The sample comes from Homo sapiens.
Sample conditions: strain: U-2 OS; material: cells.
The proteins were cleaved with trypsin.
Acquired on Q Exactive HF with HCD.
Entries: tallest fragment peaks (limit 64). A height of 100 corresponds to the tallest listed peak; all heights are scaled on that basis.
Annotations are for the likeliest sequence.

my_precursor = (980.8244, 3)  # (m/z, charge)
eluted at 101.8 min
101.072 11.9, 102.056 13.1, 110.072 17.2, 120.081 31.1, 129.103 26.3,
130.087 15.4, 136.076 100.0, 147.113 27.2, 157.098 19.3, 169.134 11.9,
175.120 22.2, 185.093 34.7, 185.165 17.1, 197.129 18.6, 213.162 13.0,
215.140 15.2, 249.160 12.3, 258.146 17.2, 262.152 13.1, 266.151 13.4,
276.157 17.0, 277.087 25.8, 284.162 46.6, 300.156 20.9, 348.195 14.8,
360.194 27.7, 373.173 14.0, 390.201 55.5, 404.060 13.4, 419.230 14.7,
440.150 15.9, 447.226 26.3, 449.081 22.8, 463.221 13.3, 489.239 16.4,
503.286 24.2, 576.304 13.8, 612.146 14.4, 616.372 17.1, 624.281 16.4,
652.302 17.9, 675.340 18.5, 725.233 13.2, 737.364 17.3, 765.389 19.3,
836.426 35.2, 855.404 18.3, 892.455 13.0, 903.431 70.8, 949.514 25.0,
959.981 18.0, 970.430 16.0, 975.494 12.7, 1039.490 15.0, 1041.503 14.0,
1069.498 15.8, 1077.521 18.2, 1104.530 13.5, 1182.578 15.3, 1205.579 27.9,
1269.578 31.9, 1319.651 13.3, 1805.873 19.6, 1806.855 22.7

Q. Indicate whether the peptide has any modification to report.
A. None.

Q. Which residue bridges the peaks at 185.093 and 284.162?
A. Measured gap 99.069 versus residue mass 99.068: a match to valine (V).

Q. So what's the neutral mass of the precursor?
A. 2939.451 Da = 3 × (m/z − 1.00728).

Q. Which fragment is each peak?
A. y1 (175.12); y6 (855.40); y7 (970.43); y8 (1069.50); y9 (1182.58); y10 (1319.65); y16(2+) (903.43); y17(2+) (959.98); y18(2+) (1041.50); b2 (185.09); b3 (284.16); b4 (447.23); b6 (675.34); b3-H2O (266.15); a2 (157.10); a4 (419.23); internal DLA (300.16); internal LAY (348.20); internal PVY (360.19); internal DLAY (463.22); immonium Q (101.07); immonium E (102.06); immonium H (110.07); immonium F (120.08); immonium Y (136.08)

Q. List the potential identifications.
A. SPVYLDLAYLPSGSSAHLVDEEFFQR
Posterior probability: 99%

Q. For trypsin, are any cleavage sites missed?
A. No missed sites.

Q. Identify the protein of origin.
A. Microtubule-associated protein 1S (MAP1S, Q66K74), residues 945 to 970.